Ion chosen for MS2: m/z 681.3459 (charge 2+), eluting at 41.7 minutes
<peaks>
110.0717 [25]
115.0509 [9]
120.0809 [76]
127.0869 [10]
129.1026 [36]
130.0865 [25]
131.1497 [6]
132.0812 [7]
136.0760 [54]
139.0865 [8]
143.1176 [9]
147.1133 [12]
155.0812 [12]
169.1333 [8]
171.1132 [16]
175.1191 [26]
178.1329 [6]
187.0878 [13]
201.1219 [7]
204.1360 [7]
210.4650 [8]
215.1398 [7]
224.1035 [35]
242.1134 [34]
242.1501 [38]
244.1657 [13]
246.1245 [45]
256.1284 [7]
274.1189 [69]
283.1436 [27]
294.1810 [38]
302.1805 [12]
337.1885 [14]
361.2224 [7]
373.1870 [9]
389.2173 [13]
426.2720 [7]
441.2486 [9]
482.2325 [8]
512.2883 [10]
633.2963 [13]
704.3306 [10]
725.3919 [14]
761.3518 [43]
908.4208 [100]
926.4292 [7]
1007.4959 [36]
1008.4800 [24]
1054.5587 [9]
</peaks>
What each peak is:
ion	m/z
y9	908.4208
immonium F	120.0809
y8	761.3518
y10	1007.4959
b3-H2O	224.1035
b3	242.1134
y1	175.1191
b4-H2O	337.1885
y6	633.2963
b2	155.0812
a2	127.0869
y7	704.3306
Possible identities:
  GPSLVFGASGEQGR	99%
Chemical formula: C58H92N18O20; Precursor error: +2.7 ppm; Backbone bonds with an ion: 8 of 13; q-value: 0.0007; From protein: NmrA-like domain-containing protein (PTTT1_LOCUS33160, A0A8J9X8W0); Protein's organism: Phaeodactylum tricornutum; Observed mass: 1360.677 Da

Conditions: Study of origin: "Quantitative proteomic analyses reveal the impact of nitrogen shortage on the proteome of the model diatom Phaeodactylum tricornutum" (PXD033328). This sample is of Phaeodactylum tricornutum origin. Conditions of this sample: strain: Pt1 CCMP2561; material: cells; time: 7 days. Protein digestion was performed with trypsin. Acquisition: HCD on Q Exactive HF.